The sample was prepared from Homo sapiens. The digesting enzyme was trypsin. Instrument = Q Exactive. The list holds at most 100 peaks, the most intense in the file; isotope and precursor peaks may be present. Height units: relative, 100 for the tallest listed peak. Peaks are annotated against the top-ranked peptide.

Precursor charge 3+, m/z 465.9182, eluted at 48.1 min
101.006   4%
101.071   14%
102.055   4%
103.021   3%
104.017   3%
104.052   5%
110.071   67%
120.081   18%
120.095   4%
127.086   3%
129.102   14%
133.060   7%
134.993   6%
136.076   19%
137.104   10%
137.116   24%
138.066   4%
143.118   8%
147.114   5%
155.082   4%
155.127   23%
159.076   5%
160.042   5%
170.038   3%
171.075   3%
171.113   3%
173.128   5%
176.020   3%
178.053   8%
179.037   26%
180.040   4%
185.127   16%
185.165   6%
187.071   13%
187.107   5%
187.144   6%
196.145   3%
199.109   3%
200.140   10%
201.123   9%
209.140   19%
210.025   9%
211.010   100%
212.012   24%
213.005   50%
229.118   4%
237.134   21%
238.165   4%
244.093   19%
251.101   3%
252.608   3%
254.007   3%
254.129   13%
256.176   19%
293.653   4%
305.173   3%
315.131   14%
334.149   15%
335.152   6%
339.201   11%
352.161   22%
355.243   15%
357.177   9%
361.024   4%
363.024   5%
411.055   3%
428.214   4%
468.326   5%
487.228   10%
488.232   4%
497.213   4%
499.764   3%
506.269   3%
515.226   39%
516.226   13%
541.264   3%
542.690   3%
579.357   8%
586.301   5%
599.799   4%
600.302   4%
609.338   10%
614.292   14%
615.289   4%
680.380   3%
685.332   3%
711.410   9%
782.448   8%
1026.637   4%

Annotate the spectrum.
155.127 is y1 +K[Label:13C(6)15N(2)], 256.176 is y2 +T, 355.243 is y3 +V, 468.326 is y4 +I, 711.410 is y6 +DQ, 782.448 is y7 +A, 237.134 is b2 +HV, 352.161 is b3 +D, 515.226 is b4 +Y, 614.292 is b5 +V, 685.332 is b6 +A, 137.116 is y1-H2O, 238.165 is y2-H2O, 579.357 is y5-NH3, 334.149 is b3-H2O, 497.213 is b4-H2O, 209.140 is a2, 487.228 is a4, 586.301 is a5, 315.131 is internal ADQ, 357.177 is internal DQI, 428.214 is internal ADQI, 101.071 is imm(Q), 110.071 is imm(H), 136.076 is imm(Y), 335.152 is b3-H2O isotope, 488.232 is a4 isotope, 516.226 is b4 isotope

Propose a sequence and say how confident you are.
- HVDYVADQIVTK[Label:13C(6)15N(2)] (prob. 99%)

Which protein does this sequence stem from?
DNA topoisomerase 2-alpha (TOP2A, P11388), residues 325 to 336.

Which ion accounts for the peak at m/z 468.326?
That's y4 at m/z 468.326, in other words the last 4 residues (IVTK), charge 1+.

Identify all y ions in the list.
y1, y2, y3, y4, y6 and y7.